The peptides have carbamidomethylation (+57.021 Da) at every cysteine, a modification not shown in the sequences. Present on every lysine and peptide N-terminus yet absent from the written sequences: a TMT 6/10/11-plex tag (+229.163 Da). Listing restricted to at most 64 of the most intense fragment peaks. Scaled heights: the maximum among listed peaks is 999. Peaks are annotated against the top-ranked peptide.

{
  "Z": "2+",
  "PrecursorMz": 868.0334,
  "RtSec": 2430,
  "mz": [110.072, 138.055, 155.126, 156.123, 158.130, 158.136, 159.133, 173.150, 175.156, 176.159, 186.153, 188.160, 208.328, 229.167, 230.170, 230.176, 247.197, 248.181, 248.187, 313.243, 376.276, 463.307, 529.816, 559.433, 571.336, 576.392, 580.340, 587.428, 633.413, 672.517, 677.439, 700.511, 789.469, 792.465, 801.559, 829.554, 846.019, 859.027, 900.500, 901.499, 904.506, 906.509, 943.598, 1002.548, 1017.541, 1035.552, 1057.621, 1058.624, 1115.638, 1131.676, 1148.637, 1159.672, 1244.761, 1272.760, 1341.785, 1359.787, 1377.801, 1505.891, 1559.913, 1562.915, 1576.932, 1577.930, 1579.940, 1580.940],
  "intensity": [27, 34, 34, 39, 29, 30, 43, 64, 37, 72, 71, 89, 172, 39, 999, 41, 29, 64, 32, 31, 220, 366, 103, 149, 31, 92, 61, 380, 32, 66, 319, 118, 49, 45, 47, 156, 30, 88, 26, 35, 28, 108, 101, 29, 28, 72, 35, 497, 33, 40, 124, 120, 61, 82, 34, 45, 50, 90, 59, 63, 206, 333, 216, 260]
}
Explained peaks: y1 +K = 376.276 | y2 +S = 463.307 | y3 +I = 576.392 | y4 +T = 677.439 | y5 +D = 792.465 | y6 +N = 906.509 | y7 +E = 1035.552 | y8 +L = 1148.637 | b1 +K = 587.428 | b2 +L = 700.511 | b3 +E = 829.554 | b4 +N = 943.598 | b5 +D = 1058.624 | b5^2+ = 529.816 | b6 +T = 1159.672 | b6^2+ = 580.340 | b7 +I = 1272.760 | b8 +S = 1359.787 | y7-H2O = 1017.541 | b6-H2O^2+ = 571.336 | b8-H2O = 1341.785 | a1 = 559.433 | a2 = 672.517 | a3 = 801.559 | a6 = 1131.676 | a7 = 1244.761 | prec-H2O^2+ = 859.027 | cleaved tag = 230.170
Suggested sequence: KLENDTISK
Confidence in the match: almost certain
Other candidates: none
Mods: only the fixed ones | Chemical formula: C68[13C]12H138N15[15N]3O23 | Matched intensity: 64% | Neutral mass: 1734.052 Da | Order taken from the database: none

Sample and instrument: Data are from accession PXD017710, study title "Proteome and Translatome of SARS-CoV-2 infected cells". Sample source (organism): Homo sapiens. The sample: run type: fraction series; material: cells; fraction: 5. The digesting enzyme was trypsin. The instrument was Q Exactive HF, and the fragmentation method was HCD.